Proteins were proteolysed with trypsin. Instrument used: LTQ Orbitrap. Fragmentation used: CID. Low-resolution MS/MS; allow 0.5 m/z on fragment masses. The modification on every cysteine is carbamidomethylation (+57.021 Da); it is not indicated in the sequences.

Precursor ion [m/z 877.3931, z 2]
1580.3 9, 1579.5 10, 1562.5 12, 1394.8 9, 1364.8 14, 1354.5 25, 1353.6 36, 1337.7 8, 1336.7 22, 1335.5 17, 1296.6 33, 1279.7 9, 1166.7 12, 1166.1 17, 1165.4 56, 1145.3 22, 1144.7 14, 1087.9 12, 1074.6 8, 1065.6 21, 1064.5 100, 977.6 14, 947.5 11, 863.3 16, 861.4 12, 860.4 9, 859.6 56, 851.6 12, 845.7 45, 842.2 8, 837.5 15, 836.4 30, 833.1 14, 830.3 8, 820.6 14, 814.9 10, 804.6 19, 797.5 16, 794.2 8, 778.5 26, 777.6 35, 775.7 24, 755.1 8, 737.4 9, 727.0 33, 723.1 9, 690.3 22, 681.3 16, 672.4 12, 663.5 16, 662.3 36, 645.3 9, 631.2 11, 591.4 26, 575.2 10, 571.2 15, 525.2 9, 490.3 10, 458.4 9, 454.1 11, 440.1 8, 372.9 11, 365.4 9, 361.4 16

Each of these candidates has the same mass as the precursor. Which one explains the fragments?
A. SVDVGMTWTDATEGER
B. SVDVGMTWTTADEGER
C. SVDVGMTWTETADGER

A fits best. Matched b and y ions by option: 15 for A, 13 for B and 12 for C.

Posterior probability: 99%
Assigned peaks:
m/z 490.3: y4
m/z 571.2: b6-H2O
m/z 591.4: y5
m/z 645.3: y6-NH3
m/z 662.3: y6
m/z 690.3: b7
m/z 727.0: y13^2
m/z 1064.5: y9
m/z 1065.6: y9 isotope
m/z 1165.4: y10
m/z 1296.6: y11
m/z 1353.6: y12
m/z 1354.5: y12 isotope